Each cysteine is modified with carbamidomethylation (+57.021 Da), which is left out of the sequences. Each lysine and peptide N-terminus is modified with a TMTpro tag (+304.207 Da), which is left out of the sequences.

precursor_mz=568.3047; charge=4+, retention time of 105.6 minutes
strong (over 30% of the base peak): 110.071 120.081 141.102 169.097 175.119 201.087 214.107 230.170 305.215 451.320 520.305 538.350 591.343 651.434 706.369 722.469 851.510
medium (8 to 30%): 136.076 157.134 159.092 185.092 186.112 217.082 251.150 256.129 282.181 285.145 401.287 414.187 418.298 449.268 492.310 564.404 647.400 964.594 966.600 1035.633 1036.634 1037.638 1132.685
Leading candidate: GSAADSEESPAIEAIHLLR
Posterior probability: 99%
Modified residues: only the fixed ones
Formula: C91[13C]7H161N25[15N]2O34
Theoretical neutral mass: 2269.1875 Da
Explained intensity: 63%
Cleavages seen: 13 of 18
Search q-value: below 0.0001
Protein: Delta-aminolevulinic acid dehydratase (ALAD, P13716)
Species: Homo sapiens
Observed mass: 2269.190 Da
Peak assignments: immonium H at 110.071, internal PA-CO at 141.102, internal PA at 169.097, y1 at 175.119, internal SP at 185.092, internal EA at 201.087, internal SE at 217.082, internal IH at 251.150, internal SPA at 256.129, internal PAI at 282.181, cleaved tag at 305.215, y3 at 401.287, b2 at 449.268, a3 at 492.310, b3 at 520.305, y4 at 538.350, b4 at 591.343, y5 at 651.434, b5 at 706.369, y6 at 722.469, y7 at 851.510, y8 at 964.594, y9 at 1035.633, y9 isotope at 1036.634, y10 at 1132.685

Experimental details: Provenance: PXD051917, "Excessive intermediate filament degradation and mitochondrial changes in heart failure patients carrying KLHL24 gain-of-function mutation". Sample origin: Homo sapiens. Enzyme used for proteolysis: trypsin. Spectra were acquired by HCD fragmentation; the instrument was Orbitrap Exploris 480.